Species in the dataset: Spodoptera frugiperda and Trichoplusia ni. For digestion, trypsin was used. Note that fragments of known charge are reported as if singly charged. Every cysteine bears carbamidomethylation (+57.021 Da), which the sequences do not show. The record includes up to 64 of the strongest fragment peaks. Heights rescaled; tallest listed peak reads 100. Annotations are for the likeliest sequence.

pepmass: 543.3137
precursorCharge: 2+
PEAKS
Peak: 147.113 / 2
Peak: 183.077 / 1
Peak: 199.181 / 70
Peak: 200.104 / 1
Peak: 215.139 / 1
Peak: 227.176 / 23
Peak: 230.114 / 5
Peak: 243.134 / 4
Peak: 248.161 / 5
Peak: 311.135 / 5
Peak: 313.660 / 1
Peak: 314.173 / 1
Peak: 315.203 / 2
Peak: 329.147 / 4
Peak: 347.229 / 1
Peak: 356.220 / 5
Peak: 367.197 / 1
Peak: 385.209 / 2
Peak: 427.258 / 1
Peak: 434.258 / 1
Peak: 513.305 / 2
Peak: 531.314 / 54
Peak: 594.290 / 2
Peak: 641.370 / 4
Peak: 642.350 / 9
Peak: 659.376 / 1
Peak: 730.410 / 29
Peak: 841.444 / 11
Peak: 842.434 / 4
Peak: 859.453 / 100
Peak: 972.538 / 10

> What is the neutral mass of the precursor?
1084.613 Da, calculated as (m/z − 1.00728) × 2.

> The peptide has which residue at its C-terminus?
The residue is lysine (K).

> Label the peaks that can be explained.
{"y1": 147.113, "a2": 199.181, "AQ internal": 200.104, "IE-CO internal": 215.139, "b2": 227.176, "IE internal": 243.134, "y2": 248.161, "EAQ-H2O internal": 311.135, "IEA internal": 314.173, "EAQ internal": 329.147, "y3": 347.229, "b3": 356.220, "PSVT internal": 385.209, "b4": 427.258, "y4": 434.258, "y5-H2O": 513.305, "y5": 531.314, "y6-NH3": 642.350, "y6": 659.376, "y7": 730.410, "y8-H2O": 841.444, "y8-NH3": 842.434, "y8": 859.453, "y9": 972.538}

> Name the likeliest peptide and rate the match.
LIEAQPSVTK
Confidence in the match: 0.99